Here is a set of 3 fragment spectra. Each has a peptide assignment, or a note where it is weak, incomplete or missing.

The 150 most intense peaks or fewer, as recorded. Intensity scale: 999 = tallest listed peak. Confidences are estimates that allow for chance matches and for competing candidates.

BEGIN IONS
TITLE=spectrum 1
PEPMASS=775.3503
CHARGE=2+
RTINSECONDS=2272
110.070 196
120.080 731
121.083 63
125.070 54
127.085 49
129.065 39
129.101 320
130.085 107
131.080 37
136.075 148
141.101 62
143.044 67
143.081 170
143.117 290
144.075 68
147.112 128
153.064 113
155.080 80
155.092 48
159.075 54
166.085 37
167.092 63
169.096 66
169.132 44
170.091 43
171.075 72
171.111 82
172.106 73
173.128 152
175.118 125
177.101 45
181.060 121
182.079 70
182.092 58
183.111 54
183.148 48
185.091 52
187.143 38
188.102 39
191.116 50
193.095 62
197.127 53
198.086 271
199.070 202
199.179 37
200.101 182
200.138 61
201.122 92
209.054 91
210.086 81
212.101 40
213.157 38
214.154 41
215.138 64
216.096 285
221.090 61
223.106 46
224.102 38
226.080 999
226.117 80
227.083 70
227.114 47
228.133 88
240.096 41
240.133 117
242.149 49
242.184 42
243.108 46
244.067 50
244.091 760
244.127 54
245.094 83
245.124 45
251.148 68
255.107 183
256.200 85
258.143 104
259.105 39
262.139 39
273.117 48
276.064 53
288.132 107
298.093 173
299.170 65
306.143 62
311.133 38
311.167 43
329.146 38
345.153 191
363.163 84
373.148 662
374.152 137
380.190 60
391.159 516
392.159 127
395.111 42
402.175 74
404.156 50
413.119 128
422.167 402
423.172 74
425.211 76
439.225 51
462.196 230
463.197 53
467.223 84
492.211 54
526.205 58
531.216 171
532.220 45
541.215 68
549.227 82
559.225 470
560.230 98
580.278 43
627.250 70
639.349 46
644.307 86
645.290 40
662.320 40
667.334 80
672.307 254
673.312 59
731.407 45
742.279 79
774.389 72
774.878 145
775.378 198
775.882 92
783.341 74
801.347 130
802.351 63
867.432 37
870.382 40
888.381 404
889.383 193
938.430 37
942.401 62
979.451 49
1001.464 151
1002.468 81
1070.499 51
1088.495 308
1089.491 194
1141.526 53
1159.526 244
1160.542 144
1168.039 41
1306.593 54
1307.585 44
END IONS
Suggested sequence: [Carbamidomethyl]-GTFADLSELHC[Carbamidomethyl]DK
Match confidence: toss-up, 55%
Peak assignments:
y1 147.112
y2 262.139
y3 422.167
y4 559.225
y5 672.307
y6 801.347
y7 888.381
y8 1001.464
b2 216.096
b3 363.163
b5 549.227
y1-H2O 129.101
y1-NH3 130.085
y2-H2O 244.127
y3-H2O 404.156
y4-H2O 541.215
y6-H2O 783.341
b2-H2O 198.086
b3-H2O 345.153
b5-H2O 531.216
a2 188.102
ELH internal 380.190
HC[Carbamidomethyl]D internal 413.119
SELH internal 467.223
LHC[Carbamidomethyl]D internal 526.205
imm(H) 110.070
imm(F) 120.080
imm(F)+i 121.083
y3+i 423.172
b5-H2O+i 532.220
y4+i 560.230
y5+i 673.312
y6+i 802.351
y7+i 889.383
y8+i 1002.468

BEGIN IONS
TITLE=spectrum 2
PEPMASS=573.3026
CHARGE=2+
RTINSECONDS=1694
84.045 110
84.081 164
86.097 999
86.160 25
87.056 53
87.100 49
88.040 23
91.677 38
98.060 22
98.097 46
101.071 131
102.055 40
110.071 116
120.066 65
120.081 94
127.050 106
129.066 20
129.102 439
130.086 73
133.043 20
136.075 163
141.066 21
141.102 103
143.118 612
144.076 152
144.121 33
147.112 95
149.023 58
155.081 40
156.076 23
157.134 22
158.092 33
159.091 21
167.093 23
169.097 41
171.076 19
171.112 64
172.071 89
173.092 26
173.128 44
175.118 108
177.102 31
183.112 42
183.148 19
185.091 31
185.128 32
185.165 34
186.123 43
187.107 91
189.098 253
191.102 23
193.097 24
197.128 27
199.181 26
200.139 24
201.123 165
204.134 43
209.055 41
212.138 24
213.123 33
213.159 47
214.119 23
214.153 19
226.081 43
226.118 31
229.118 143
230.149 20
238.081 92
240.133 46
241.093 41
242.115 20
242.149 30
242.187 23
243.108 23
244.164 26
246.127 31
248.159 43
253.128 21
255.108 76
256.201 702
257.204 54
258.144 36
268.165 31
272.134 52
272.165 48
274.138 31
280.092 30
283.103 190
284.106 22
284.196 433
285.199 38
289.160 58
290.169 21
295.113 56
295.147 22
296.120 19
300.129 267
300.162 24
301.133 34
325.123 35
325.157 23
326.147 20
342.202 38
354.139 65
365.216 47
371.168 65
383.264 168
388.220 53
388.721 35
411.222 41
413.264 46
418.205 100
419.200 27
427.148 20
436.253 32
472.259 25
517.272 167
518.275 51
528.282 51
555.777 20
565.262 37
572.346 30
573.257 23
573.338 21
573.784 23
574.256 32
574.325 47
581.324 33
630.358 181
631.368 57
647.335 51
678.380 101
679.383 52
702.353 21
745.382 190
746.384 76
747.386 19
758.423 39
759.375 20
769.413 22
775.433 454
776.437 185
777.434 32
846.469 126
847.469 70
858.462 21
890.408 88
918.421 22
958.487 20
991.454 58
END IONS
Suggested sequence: [Carbamidomethyl]-NQAPPGLYTK
Match confidence: likely, 80%
Peak assignments:
y1 147.112
y2 248.159
y3 411.222
y5 581.324
y6 678.380
y7 775.433
y7^2 388.220
y8 846.469
b1 172.071
b2 300.129
b3 371.168
y1-H2O 129.102
y1-NH3 130.086
y2-H2O 230.149
b2-NH3 283.103
b3-NH3 354.139
a1 144.076
a2 272.134
PGL internal 268.165
PPGL internal 365.216
PPGLY internal 528.282
imm(Q-NH3) 84.045
imm(K-NH3) 84.081
imm(L/I) 86.097
imm(N) 87.056
imm(Q) 101.071
imm(Y) 136.075
imm(L/I)+i 87.100
b2-NH3+i 284.106
b2+i 301.133
y7^2+i 388.721
y6+i 679.383
y7+i 776.437
y7+2i 777.434
y8+i 847.469

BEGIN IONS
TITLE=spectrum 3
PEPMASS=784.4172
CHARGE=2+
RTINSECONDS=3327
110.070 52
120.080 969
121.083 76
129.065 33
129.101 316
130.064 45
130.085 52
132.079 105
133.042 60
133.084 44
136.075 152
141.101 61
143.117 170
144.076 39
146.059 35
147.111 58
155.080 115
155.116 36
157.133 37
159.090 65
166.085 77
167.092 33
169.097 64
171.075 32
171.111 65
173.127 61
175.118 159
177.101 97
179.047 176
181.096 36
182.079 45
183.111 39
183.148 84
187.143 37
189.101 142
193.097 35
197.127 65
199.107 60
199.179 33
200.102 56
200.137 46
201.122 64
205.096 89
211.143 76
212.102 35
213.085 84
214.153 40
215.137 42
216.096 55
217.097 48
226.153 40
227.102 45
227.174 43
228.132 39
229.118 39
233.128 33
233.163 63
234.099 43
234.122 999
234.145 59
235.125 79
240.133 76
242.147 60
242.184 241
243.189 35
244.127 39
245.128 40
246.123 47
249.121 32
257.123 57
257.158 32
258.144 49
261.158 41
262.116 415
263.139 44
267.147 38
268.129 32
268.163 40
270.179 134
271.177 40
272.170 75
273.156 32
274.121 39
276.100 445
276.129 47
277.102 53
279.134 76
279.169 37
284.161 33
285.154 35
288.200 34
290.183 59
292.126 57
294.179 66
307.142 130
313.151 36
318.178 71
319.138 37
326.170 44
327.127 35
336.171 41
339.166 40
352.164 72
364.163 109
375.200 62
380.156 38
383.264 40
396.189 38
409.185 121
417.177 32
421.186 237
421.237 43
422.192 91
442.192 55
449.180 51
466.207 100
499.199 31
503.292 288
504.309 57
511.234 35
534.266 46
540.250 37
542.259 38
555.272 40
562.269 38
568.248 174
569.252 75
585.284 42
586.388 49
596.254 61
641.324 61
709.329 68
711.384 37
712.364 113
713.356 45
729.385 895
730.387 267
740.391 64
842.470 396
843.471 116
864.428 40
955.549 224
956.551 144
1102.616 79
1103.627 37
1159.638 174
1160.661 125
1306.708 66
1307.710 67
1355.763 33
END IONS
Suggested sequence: [Carbamidomethyl]-GFFGFLLPESQIR
Match confidence: likely, 65%
Peak assignments:
y1 175.118
y2 288.200
y4 503.292
y6 729.385
y7 842.470
y8 955.549
y9 1102.616
y10 1159.638
y11 1306.708
b2 262.116
b3 409.185
b4 466.207
y2-NH3 271.177
y6-NH3 712.364
a2 234.122
FG-CO internal 177.101
LP-CO internal 183.148
PE-CO internal 199.107
LL-CO internal 199.179
FG internal 205.096
LP internal 211.143
QI-CO internal 214.153
SQ internal 216.096
PE internal 227.102
LL internal 227.174
FL-CO internal 233.163
QI internal 242.147
FL internal 261.158
GFL internal 318.178
FFG internal 352.164
PESQ internal 442.192
PESQI internal 555.272
imm(F) 120.080
imm(F)+i 121.083
a2+i 235.125
y6+i 730.387
y7+i 843.471
y8+i 956.551
y9+i 1103.627
y11+i 1307.710

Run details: Protease: trypsin. Spectra were acquired by HCD fragmentation.